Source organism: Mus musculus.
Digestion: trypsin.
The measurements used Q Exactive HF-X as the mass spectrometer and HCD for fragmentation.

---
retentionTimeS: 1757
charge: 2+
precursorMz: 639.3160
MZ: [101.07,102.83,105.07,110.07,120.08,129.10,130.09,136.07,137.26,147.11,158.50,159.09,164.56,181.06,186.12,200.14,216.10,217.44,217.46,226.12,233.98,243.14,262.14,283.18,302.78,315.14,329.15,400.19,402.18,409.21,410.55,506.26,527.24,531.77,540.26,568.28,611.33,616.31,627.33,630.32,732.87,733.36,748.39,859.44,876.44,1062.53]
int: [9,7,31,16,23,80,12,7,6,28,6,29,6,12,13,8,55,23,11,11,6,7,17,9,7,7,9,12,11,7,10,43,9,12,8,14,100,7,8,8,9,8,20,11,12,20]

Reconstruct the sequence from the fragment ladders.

The precursor m/z of 639.3160 at charge 2+ translates to a neutral mass of 1276.617 Da.

The y series goes from the C-terminus, and its starting value is water plus a proton (19.018):
y1 147.11: +128.09 = K
y2 262.14: +115.03 = D
y3 409.21: +147.07 = F
y4 506.26: +97.05 = P
y6 748.39: +242.13 = maybe E + L/I, or K + N; order not shown
y8 1062.53: +314.14 = maybe Q + W; order not shown
Last y ion to MH+: 215.09 = maybe N + T, or Q + S; order not shown

b ions in order from the N-terminus, measured from a proton (1.007):
b2 216.10: +215.09 = maybe N + T, or Q + S; order not shown
b3 402.18: +186.08 = W

Given the precursor mass, the b ion at 402.18 and the y ion at 748.39 break bonds that are 128.06 apart: Q

The steps fix <215.09>WQ<242.13>PFDK, where a mass stands for residues that they leave open.

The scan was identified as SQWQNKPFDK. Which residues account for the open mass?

Gap 215.09 -> SQ (215.091)
Gap 242.13 -> NK (242.138)
Calculated mass 1276.620 Da; observed 1276.617 Da.

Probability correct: 99%
Labelled peaks:
- y1-H2O, 129.10
- b2, 216.10
- y4, 506.26
- imm. W, 159.09
- y1, 147.11
- imm. F, 120.08
- y6, 748.39
- y8, 1062.53
- y2, 262.14
- y8^2, 531.77
- y1-NH3, 130.09
- b3, 402.18
- y7-NH3, 859.44
- imm. Q, 101.07
- precursor-H2O^2, 630.32
- y3, 409.21